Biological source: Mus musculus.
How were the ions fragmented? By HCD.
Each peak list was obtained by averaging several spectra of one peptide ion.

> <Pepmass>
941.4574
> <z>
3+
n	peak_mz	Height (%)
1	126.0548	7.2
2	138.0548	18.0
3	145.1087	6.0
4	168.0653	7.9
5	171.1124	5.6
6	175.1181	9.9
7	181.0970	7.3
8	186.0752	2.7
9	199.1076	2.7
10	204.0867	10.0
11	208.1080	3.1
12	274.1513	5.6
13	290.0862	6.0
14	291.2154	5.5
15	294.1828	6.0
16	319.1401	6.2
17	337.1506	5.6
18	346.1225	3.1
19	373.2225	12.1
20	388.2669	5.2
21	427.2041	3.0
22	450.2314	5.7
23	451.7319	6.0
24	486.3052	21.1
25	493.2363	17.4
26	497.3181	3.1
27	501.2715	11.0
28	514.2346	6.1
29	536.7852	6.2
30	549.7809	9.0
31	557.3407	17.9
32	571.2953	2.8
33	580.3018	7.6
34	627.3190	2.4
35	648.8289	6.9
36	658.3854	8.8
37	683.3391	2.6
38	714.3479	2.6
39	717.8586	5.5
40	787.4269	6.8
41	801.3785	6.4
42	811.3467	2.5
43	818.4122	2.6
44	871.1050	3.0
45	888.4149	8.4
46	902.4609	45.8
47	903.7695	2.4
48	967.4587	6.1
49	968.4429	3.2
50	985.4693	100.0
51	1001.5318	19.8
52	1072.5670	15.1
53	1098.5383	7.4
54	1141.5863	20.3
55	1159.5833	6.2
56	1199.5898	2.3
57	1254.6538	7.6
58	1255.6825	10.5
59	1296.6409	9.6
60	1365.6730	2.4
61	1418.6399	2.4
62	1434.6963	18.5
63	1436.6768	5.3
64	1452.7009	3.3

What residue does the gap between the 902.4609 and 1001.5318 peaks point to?
The spacing of 99.0709 matches valine (V), whose residue mass is 99.0684.

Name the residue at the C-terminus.
R, that is, arginine.

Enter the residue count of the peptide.
Peptide length = 25 residues.

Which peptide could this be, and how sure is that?
[iTRAQ4plex]-EVIATEDVASLSS[Phospho]PTLPSSSLSHDR
Match probability: 98%
Not ruled out: none in contention

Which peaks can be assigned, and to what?
mz,ion
175.1181,y(1)
427.2041,y(3)
514.2346,y(4)
627.3190,y(5)
714.3479,y(6)
801.3785,y(7)
888.4149,y(8)
985.4693,y(9)
493.2363,y(9)++
1098.5383,y(10)
549.7809,y(10)++
1199.5898,y(11)
1296.6409,y(12)
648.8289,y(12)++
274.1513,b(1)
373.2225,b(2)
486.3052,b(3)
557.3407,b(4)
658.3854,b(5)
787.4269,b(6)
902.4609,b(7)
1001.5318,b(8)
1072.5670,b(9)
1159.5833,b(10)
967.4587,y(9)-H2O
968.4429,y(9)-NH3
1365.6730,y(13)-H3PO4
683.3391,y(13)-H3PO4++
1452.7009,y(14)-H3PO4
1141.5863,b(10)-H2O
1254.6538,b(11)-H2O
171.1124,internal-VA
181.0970,internal-PT-H2O
199.1076,internal-PT
346.1225,internal-TED
145.1087,whole tag

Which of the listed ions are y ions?
y1, y3, y4, y5, y6, y7, y8, y9, y10, y11 and y12.